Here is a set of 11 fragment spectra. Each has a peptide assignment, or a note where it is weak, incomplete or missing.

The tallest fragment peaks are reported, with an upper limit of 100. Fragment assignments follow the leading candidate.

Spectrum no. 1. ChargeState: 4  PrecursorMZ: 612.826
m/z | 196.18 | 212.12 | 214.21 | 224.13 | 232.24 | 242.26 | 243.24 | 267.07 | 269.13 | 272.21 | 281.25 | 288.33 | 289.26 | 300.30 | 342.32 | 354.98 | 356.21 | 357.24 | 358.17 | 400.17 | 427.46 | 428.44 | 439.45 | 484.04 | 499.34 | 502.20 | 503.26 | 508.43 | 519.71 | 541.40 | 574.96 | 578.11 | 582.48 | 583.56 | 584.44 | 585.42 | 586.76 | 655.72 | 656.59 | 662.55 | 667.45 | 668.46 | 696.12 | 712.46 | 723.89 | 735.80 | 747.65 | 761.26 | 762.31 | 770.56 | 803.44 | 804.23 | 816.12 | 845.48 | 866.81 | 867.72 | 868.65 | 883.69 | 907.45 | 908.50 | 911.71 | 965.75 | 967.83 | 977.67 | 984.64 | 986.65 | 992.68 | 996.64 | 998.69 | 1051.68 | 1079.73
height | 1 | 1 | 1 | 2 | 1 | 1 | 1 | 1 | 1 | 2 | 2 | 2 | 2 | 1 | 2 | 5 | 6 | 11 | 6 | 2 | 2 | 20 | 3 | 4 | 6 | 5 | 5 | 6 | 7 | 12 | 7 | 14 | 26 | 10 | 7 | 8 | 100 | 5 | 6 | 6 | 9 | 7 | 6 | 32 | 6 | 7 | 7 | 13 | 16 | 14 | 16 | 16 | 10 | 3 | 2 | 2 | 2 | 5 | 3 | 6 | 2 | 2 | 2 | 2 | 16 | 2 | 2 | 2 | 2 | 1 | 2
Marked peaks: y4 578.11 | y13^2+ 762.31 | b4 400.17 | b5 +V 499.34 | b7^2+ +IV 356.21 | b9-17 908.50 | b16-17^2+ or b16-18^2+ 803.44
Suggested sequence: KGDVVIVLTGWRPGSGFTNTM[+57.0215]R
Match confidence: doubtful
Runners-up: n/a

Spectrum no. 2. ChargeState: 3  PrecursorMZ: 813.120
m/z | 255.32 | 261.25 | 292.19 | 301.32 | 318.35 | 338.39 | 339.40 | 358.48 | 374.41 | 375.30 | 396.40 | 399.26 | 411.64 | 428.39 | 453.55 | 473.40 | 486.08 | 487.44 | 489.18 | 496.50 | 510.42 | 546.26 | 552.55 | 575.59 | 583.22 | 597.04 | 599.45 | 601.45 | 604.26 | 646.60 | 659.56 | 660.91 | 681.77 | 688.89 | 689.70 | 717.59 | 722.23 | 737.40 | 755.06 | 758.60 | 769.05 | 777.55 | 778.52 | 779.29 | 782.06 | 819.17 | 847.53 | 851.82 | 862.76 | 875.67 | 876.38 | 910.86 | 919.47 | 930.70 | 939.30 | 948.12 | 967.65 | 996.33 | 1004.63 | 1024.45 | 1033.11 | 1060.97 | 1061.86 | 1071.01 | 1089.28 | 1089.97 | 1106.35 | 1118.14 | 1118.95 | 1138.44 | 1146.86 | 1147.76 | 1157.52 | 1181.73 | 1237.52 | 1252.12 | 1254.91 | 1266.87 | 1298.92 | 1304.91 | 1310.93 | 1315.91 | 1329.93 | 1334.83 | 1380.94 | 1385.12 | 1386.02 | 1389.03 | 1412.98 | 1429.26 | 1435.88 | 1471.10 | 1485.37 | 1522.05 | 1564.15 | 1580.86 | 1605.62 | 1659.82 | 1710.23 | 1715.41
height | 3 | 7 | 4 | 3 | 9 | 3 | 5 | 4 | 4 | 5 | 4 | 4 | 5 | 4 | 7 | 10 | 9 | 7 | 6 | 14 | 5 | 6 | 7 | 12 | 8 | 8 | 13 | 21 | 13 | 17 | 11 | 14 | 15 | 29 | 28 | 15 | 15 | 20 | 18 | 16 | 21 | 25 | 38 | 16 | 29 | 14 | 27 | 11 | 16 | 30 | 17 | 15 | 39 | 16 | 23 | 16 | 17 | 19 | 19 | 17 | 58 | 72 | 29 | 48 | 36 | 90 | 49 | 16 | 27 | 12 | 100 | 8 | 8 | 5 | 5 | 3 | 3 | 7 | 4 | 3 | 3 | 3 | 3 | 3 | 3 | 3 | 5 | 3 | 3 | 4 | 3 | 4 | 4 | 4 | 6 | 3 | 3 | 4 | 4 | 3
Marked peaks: y2 +NK 261.25 | y3 +L 374.41 | y4 +L 487.44 | y5 +N 601.45 | y5^2+ 301.32 | y8 +EIS 930.70 | b7 737.40 | b11^2+ 575.59 | b15^2+ 819.17 | b16^2+ +I 875.67 | b17^2+ +S 919.47 | b20^2+ +NLL 1089.28 | y14-18^2+ 777.55 | y20-18^2+ 1060.97 | b3-17 396.40
Suggested sequence: [+57.0215]-KNLAGPVEIIGNIMEISNLLNK
Match confidence: doubtful
Runners-up: KNLAGPVEIIGNIM[+57.0215]EISNLLNK - doubtful

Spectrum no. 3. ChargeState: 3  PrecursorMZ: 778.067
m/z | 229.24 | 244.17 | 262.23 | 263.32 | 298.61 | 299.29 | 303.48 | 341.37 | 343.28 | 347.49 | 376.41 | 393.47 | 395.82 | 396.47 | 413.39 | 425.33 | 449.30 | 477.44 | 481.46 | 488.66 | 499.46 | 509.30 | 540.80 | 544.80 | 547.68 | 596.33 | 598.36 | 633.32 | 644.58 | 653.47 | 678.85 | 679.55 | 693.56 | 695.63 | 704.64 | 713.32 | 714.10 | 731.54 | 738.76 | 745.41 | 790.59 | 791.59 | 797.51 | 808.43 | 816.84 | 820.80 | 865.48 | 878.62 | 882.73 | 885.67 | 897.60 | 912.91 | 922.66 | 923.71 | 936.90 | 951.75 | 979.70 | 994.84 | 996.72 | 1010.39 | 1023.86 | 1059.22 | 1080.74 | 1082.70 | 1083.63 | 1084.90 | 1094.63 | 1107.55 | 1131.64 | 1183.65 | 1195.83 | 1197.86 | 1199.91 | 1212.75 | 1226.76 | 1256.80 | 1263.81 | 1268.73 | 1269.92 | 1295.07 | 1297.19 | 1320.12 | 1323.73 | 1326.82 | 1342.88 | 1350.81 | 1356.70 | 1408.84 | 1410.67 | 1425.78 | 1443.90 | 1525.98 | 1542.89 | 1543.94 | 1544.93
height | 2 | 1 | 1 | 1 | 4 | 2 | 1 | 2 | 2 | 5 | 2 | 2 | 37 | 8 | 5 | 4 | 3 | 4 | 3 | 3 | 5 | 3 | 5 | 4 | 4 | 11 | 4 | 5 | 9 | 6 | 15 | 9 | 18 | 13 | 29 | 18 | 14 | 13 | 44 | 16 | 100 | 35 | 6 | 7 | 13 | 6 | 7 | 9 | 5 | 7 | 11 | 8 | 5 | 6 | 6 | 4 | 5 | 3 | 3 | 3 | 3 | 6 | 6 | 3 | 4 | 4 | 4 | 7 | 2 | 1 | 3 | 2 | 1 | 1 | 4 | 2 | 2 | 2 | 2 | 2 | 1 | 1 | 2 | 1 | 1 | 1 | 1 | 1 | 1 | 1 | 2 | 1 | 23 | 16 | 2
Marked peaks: y5 499.46 | y6 +P 596.33 | y7 +P 693.56 | y7^2+ 347.49 | y8 +P 790.59 | y8^2+ 395.82 | y13 1263.81 | y14 +S 1350.81 | y19^2+ 951.75 | b8 885.67 | b13^2+ 678.85 | b15 +SV 1542.89 | y5-18 481.46 | b4-18 413.39 | b14-18^2+ 713.32 | y8 iso1 791.59 | b15 iso1 1543.94
Suggested sequence: [+42.0106]-TLSSPSNRPSGETSVPPPPAVGR
Match confidence: leaning
Runners-up: n/a

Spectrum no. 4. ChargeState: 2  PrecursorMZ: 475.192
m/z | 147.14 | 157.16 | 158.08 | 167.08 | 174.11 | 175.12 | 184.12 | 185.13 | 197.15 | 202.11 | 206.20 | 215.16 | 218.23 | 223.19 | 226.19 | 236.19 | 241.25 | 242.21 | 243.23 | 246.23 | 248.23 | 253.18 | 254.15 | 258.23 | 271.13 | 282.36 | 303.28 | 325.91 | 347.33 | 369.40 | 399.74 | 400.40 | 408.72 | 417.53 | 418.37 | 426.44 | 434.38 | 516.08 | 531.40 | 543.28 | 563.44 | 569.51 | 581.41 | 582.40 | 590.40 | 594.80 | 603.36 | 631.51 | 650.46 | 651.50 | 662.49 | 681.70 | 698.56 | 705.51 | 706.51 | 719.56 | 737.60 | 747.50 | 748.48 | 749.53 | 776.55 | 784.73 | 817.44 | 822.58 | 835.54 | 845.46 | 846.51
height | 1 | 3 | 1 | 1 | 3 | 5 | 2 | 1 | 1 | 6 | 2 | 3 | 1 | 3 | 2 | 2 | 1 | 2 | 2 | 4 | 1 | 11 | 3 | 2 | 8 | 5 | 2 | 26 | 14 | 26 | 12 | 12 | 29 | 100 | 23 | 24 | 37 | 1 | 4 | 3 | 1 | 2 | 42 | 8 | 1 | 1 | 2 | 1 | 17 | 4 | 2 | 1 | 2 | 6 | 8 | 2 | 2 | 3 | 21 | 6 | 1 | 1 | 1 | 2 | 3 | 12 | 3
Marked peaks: y1 +R 175.12 | y2 +A 246.23 | y3 +T 347.33 | y4 +S 434.38 | y5 +F 581.41 | y6 +S[+79.9663] 748.48 | y7 +S 835.54 | b2 +NS 202.11 | b5 +S[+79.9663]FS 603.36 | y1-18 157.16 | y6-98 650.46 | y6-98^2+ 325.91 | b3-98 271.13 | a2 174.11 | b3 or y7-98^2+ 369.40 | parent-98^2+ 426.44 | y5 iso1 582.40 | y6-98 iso1 651.50 | y6 iso1 749.53
Suggested sequence: NSS[+79.9663]FSTAR
Match confidence: fairly confident
Runners-up: n/a
Modified residues: phosphorylation on S3
Intensity explained: 47%
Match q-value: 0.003
Source protein: SH3 and PX domain-containing protein 2A (SH3PXD2A, Q5TCZ1)
Residues: 1015-1022

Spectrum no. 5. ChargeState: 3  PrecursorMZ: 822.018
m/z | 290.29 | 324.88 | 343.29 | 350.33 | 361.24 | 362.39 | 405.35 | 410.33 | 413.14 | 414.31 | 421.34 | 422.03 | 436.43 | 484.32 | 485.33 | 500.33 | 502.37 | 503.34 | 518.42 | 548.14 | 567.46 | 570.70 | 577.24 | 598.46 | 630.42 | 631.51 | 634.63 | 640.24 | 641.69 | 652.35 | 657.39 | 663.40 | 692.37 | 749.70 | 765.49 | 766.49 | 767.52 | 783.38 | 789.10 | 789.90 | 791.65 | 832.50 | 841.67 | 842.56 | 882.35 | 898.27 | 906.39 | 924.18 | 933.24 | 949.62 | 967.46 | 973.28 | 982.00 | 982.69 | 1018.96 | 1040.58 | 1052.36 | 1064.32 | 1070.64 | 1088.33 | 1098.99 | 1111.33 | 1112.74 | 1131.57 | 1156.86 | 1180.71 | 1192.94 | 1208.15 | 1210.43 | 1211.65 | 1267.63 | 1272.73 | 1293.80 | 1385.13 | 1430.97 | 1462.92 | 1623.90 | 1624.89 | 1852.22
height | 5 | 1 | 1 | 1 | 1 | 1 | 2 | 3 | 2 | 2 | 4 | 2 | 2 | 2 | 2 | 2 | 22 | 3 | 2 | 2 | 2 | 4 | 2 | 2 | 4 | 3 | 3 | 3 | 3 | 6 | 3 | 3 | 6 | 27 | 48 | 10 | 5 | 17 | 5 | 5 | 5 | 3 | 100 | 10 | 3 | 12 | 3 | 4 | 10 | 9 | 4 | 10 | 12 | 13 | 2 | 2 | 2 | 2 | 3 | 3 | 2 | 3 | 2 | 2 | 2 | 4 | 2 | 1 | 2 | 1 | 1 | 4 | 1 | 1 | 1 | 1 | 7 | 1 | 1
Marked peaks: y2 +DR 290.29 | y4 +PD 502.37 | y5 +Q 630.42 | y7^2+ +PN 421.34 | y10 +GGD 1070.64 | y12 +SD 1272.73 | y14^2+ +PQ 749.70 | y17^2+ +IPS 898.27 | b7 783.38 | b9 +PS 967.46 | b16 1623.90 | b21^2+ 1088.33 | y16-18^2+ 832.50 | b6-18 652.35 | b7-18 765.49 | b9-18 949.62 | b11-98^2+ 548.14 | b19-98^2+ 933.24 | y16^2+ or y7 841.67 | b19-18^2+ or y18-17^2+ 973.28 | b7-18 iso1 766.49 | b16 iso1 1624.89
Suggested sequence: RGSTTS[+79.9663]IPSPQSDGGDPNQPDDR
Match confidence: tentative
Runners-up: RGS[+79.9663]TTSIPSPQSDGGDPNQPDDR - doubtful; RGST[+79.9663]TSIPSPQSDGGDPNQPDDR - doubtful; RGSTT[+79.9663]SIPSPQSDGGDPNQPDDR - doubtful
Source protein: Nucleotidyltransferase MB21D2 (MB21D2, Q8IYB1)
Residues: 431-453

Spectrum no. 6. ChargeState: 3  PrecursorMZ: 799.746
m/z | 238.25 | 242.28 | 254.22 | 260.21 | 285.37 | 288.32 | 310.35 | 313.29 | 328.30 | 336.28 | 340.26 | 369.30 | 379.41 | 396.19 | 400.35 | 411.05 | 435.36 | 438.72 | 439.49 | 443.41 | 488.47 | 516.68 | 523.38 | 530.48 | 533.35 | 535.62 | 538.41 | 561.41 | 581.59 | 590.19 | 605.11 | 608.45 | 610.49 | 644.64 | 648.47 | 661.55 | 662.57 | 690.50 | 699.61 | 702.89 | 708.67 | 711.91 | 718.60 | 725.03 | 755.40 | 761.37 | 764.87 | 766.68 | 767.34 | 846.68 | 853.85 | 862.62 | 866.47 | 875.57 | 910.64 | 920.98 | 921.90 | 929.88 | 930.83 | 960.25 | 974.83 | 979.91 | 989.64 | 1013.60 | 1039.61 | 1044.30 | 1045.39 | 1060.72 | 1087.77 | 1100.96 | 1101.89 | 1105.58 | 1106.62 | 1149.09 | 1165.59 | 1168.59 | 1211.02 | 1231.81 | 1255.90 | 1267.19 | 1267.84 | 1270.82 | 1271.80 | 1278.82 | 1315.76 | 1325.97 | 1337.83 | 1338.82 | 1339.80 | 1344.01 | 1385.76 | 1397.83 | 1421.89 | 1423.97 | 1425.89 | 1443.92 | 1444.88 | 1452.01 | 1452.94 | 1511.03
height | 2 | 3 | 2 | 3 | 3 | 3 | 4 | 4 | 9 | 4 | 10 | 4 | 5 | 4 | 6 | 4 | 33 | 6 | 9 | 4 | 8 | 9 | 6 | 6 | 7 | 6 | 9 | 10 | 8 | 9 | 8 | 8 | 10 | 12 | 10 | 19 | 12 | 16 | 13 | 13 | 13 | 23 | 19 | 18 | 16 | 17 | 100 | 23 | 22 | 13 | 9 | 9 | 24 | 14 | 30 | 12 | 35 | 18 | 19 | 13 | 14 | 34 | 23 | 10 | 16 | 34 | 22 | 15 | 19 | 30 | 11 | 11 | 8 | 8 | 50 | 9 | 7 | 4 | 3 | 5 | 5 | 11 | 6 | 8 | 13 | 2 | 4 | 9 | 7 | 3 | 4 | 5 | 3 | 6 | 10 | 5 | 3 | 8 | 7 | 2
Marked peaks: y2 +LR 288.32 | y4 +AE 488.47 | y6 +TE 718.60 | y7 +Q 846.68 | y8 +Q 974.83 | y9 +L 1087.77 | y10^2+ +K 608.45 | y12^2+ +EA 708.67 | y17^2+ 979.91 | y18^2+ +E 1044.30 | y19^2+ +L 1100.96 | y20^2+ +P 1149.09 | b3 +VPL 310.35 | b4 +E 439.49 | b5 +V 538.41 | b13^2+ 711.91 | b6-18 648.47
Suggested sequence: VPLEVQEADEAKLQQTEAELR as its M+1 isotope
Match confidence: leaning
Runners-up: VPLEVQEADEAKLQ[+0.9840]QTEAELR - doubtful

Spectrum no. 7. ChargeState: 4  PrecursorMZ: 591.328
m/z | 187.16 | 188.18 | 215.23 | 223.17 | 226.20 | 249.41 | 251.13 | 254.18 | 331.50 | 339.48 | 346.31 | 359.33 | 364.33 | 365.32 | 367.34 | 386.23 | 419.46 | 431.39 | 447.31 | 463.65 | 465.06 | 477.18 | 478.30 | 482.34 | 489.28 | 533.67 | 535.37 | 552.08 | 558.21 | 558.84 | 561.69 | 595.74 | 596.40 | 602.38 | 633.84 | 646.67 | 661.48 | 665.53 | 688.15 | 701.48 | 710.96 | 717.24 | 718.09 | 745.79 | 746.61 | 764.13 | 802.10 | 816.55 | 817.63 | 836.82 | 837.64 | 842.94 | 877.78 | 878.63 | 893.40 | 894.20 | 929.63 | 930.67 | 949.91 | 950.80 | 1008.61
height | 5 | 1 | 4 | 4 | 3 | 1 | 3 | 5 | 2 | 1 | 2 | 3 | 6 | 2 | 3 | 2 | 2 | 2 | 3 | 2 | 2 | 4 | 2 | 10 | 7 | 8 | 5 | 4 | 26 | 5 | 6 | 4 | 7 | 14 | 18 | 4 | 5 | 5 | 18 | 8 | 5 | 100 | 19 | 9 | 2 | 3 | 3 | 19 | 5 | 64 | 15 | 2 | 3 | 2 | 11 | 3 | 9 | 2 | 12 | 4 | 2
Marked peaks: b2 +SY 251.13 | b3 +I 364.33 | b4 +I 477.18 | a2 223.17 | b3 iso1 365.32
Suggested sequence: SYIIAGGLGGFGLELAQWLIQR
Match confidence: doubtful
Runners-up: TLSYLLPAIVHIN[+0.9840]HQPFLER - doubtful

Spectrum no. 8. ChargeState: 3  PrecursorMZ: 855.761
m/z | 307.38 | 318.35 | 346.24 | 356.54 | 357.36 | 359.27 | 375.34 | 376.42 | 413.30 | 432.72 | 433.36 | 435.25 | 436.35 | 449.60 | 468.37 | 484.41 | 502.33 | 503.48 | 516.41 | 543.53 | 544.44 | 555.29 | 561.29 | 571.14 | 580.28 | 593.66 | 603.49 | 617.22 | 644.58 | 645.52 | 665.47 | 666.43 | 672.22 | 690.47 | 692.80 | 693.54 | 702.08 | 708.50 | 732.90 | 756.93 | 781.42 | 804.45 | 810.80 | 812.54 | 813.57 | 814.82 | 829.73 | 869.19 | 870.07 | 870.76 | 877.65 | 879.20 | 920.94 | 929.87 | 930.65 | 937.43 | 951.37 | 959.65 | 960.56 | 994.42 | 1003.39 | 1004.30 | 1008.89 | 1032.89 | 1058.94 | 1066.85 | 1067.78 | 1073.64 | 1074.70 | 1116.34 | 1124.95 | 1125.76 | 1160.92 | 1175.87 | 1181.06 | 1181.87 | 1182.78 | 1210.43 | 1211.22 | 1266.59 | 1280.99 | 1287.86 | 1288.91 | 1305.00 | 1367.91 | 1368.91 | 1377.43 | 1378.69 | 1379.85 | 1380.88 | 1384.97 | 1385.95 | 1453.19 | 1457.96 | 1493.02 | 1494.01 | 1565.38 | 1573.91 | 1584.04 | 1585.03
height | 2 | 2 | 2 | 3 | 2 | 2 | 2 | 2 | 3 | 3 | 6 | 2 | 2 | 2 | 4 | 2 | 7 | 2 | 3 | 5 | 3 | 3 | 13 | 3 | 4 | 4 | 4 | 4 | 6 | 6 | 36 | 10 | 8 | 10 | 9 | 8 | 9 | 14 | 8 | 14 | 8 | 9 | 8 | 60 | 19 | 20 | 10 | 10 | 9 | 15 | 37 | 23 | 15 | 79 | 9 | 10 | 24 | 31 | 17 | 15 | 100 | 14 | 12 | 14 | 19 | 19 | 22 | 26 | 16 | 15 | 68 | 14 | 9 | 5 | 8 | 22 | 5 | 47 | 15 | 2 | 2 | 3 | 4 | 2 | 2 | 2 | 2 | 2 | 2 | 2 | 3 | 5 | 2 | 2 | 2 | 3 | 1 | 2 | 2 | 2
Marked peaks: y4 502.33 | y5 +Y 665.47 | y6 +F 812.54 | y7 +F 959.65 | y8 +N 1073.64 | y10 +TL 1287.86 | y10^2+ 644.58 | y11^2+ +P 692.80 | y12^2+ +K 756.93 | y13^2+ +D 814.82 | y14^2+ +E 879.20 | y15^2+ +T 929.87 | y16^2+ +F 1003.39 | y18^2+ +N[+0.9840]Q 1124.95 | y19^2+ +L 1181.06 | b3 +GFL 318.35 | b4 +N[+0.9840] 433.36 | b5 +Q 561.29 | b6 +F 708.50 | b15^2+ 877.65 | b16^2+ +F 951.37 | b17^2+ +Y 1032.89 | b19^2+ +QQ 1160.92 | b20^2+ +V 1210.43 | y4-18 484.41 | b12^2+ or b6-18 690.47 | y4 iso1 503.48 | y5 iso1 666.43 | y6 iso1 813.57 | y7 iso1 960.56 | y8 iso1 1074.70
Suggested sequence: GFLN[+0.9840]QFTEDKPTLNFFYQQVK
Match confidence: leaning
Runners-up: GFLNQ[+0.9840]FTEDKPTLNFFYQQVK - doubtful
Source protein: Focal adhesion kinase 1 (PTK2, Q05397)
Residues: 132-152

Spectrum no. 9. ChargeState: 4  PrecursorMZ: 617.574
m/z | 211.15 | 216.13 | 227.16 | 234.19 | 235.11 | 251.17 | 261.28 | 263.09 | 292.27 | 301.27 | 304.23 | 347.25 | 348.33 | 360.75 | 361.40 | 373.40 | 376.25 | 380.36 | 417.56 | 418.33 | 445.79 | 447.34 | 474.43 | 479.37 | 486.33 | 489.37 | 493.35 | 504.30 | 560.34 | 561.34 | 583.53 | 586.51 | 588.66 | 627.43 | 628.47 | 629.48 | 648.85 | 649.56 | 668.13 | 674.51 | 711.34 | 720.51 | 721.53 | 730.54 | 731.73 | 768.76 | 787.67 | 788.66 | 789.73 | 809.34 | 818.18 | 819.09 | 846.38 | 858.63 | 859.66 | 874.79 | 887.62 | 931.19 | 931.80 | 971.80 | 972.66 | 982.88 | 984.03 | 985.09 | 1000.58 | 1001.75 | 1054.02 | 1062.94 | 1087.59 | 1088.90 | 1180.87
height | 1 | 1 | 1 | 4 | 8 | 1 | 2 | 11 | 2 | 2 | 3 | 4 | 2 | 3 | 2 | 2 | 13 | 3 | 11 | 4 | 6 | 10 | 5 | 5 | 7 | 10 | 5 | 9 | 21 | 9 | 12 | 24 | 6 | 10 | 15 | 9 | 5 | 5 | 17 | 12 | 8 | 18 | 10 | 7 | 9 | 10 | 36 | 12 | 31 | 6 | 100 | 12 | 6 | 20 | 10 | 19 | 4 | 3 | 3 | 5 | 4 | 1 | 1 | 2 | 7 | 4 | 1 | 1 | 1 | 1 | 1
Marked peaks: y6 887.62 | y7 +I 1000.58 | y9^2+ +GN 586.51 | y10^2+ +Y 668.13 | y11^2+ +Q 731.73 | y12^2+ +D 789.73 | y13^2+ +G 818.18 | y14^2+ +L 874.79 | y14^3+ 583.53 | y15^2+ +I 931.19 | b3 +HIE 380.36 | b4 +V 479.37 | b5^2+ +Q 304.23 | b6 +I 720.51 | b6^2+ 360.75 | b7^2+ +L 417.56 | b6 iso1 721.53 | y7 iso1 1001.75
Suggested sequence: HIEVQILGDQYGNILHLYE[+57.0215]R
Match confidence: tentative
Runners-up: HIEVQILGDQYGNILH[+57.0215]LYER - doubtful

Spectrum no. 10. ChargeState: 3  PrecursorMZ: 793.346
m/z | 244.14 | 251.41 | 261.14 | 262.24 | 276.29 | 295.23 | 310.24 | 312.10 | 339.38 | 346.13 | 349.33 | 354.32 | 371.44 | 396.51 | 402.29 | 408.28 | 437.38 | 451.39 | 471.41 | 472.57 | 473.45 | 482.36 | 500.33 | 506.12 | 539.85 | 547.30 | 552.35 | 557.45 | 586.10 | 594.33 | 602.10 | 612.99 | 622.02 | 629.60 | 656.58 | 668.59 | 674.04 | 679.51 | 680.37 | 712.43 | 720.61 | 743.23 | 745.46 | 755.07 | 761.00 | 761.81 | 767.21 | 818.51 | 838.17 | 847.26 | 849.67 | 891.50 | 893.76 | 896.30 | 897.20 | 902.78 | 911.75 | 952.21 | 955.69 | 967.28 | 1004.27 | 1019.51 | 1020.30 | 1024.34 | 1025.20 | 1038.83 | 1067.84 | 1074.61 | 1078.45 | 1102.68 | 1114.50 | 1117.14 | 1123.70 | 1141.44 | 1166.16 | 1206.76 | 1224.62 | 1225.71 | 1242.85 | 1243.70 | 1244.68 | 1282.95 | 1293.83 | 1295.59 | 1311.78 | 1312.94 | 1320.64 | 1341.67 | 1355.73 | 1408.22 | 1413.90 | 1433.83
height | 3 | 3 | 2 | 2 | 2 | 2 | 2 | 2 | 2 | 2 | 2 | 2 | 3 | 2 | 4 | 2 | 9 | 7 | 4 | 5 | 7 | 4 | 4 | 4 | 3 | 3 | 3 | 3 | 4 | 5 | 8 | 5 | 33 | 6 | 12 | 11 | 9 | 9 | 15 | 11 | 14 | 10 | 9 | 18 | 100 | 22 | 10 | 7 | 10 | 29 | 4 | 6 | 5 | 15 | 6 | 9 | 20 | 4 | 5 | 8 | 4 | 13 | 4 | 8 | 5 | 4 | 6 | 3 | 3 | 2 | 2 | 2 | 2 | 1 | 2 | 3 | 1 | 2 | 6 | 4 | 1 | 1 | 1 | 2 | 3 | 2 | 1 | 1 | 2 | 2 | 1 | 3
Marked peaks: y4 500.33 | y8 1074.61 | y10^2+ +PA 622.02 | y15^2+ 896.30 | b2 +GW 244.14 | y11-98^2+ 656.58 | y12-98^2+ 720.61 | y14-98^2+ 818.51 | y15-98^2+ 847.26 | y16-98^2+ 911.75 | b13-98^2+ 668.59 | b17-98^2+ 955.69 | y18^3+ or b19-98^3+ 712.43 | y17^2+ or b18-98^2+ 1024.34 | parent-98^3+ 761.00
Suggested sequence: GWSQEGPVKS[+79.9663]PAEC[+57.0215]REEHSK
Match confidence: fairly confident
Runners-up: n/a
Modified residues: phosphorylation on S10 and carbamidomethylation on C14
Intensity explained: 44%
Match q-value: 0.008
Source protein: 182 kDa tankyrase-1-binding protein (TNKS1BP1, Q9C0C2)
Residues: 219-238

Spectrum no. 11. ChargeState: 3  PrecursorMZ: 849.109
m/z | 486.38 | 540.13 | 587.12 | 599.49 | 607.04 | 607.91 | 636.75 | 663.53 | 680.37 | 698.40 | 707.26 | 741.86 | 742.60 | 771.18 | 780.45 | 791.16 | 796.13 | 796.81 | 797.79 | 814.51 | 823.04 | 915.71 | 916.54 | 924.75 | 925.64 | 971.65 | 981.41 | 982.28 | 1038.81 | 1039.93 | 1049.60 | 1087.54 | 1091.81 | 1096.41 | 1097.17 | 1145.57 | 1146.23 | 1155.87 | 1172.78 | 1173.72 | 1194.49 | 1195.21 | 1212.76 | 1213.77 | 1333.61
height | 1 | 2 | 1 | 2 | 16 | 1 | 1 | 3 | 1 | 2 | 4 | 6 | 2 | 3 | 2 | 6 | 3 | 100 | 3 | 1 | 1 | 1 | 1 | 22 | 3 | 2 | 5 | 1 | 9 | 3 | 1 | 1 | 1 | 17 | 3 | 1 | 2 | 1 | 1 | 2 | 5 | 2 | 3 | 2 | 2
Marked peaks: y8 971.65 | y11 +PGS 1212.76 | y11^2+ 607.04 | y12^2+ +L 663.53 | y14^2+ +QS 771.18 | y16^2+ +FC[+57.0215] 924.75 | y17^2+ +I 981.41 | y18^2+ +D 1038.81 | y19^2+ +N[+0.9840] 1096.41 | y21^2+ +PV 1194.49 | y21^3+ 796.81 | b7 698.40 | y11 iso1 1213.77
Suggested sequence: ASPVN[+0.9840]DIFC[+57.0215]QSLPGSPFKPLTLR
Match confidence: leaning
Runners-up: ASPVNDIFC[+57.0215]Q[+0.9840]SLPGSPFKPLTLR - doubtful
Source protein: Endoplasmic reticulum lectin 1 (ERLEC1, Q96DZ1)
Residues: 253-275

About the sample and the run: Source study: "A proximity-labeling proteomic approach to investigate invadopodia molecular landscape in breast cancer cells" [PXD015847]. Taxon: Homo sapiens. BioID proximity biotinylation was used to map the in-cell neighbours of the invadopodia protein Tks5 in MDA-MB-231 breast cancer cells seeded on gelatin. Biotinylated proteins captured from cells expressing full-length Tks5-BirA*, PX-domain-deleted Tks5-BirA* (short form, not localized to invadopodia) or BirA* alone were compared by label-free quantification, with biological duplicates each injected three times. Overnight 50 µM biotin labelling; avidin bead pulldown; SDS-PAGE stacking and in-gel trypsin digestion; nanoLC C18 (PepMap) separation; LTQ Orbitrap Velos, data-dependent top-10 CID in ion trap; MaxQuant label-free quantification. The enzyme used for digestion was trypsin. For these measurements the instrument was LTQ Orbitrap Velos. MS2 resolution: low (0.5 m/z tolerance).